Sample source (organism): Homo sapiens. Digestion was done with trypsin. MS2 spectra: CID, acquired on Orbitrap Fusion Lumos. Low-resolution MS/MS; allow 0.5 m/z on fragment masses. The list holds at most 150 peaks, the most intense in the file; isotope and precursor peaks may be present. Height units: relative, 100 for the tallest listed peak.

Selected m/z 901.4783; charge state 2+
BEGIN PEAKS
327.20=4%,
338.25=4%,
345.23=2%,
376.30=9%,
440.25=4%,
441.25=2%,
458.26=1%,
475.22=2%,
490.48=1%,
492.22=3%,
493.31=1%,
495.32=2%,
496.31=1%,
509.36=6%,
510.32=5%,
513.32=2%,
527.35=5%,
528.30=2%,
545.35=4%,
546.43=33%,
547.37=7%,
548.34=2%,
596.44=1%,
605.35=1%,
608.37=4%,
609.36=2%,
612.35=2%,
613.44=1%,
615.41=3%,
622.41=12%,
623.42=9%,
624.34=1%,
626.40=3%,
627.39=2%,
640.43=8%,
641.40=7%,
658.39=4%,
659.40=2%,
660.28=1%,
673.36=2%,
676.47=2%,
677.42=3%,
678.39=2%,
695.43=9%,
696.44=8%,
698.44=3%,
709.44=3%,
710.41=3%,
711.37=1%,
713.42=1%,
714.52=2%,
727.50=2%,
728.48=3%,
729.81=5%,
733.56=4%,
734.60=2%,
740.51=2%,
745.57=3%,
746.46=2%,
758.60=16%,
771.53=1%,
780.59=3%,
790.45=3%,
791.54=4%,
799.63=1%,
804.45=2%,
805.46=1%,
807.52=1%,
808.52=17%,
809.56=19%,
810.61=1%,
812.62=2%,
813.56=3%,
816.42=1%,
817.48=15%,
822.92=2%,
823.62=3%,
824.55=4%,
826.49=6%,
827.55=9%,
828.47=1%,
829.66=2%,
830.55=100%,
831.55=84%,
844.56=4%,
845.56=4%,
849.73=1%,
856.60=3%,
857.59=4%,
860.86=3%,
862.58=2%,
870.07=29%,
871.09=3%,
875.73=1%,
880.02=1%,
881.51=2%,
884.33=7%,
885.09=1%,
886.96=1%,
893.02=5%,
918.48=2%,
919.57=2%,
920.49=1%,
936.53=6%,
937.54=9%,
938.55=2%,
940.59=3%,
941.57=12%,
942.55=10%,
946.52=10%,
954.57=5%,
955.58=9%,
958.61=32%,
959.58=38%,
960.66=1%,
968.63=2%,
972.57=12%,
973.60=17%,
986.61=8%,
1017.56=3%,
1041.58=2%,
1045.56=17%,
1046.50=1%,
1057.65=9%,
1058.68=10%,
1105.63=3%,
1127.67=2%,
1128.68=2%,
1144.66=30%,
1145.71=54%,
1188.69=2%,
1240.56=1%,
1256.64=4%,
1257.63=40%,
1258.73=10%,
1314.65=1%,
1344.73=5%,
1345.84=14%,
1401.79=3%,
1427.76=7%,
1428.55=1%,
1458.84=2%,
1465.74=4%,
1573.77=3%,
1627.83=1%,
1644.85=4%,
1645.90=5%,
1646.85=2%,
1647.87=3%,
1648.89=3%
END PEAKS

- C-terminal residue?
  Lysine, written K.

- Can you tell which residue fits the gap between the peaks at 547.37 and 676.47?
  A residue mass of 129.04, that of glutamate (E), matches the observed gap of 129.10.

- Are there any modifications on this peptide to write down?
  Yes, the peptide has a TMT 6/10/11-plex tag on K15.

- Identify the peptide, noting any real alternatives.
  - NETLSISVQPGEGNK(+229.16): very strong, 99%

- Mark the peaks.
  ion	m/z
b3-H2O	327.20
y1	376.30
b4-H2O	440.25
b5-H2O	527.35
b5	545.35
y3	547.37
y3+i	548.34
b6-H2O	640.43
y4	676.47
b7-H2O	727.50
b7-NH3	728.48
y5	733.56
y5+i	734.60
b7	745.57
y6-NH3	813.56
b8-H2O	826.49
b8-NH3	827.55
b8-NH3+i	828.47
y6	830.55
y7-H2O	940.59
y7-NH3	941.57
b9-H2O	954.57
b9-NH3	955.58
y7	958.61
b9	972.57
y8	1057.65
y9	1144.66
y10	1257.63
y10+i	1258.73
y11	1344.73

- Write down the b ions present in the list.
  b5, b7 and b9.

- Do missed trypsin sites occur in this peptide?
  Missed sites: 0.

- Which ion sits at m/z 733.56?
  Identity of m/z 733.56: y5 - the last 5 residues (GEGNK), charge 1+.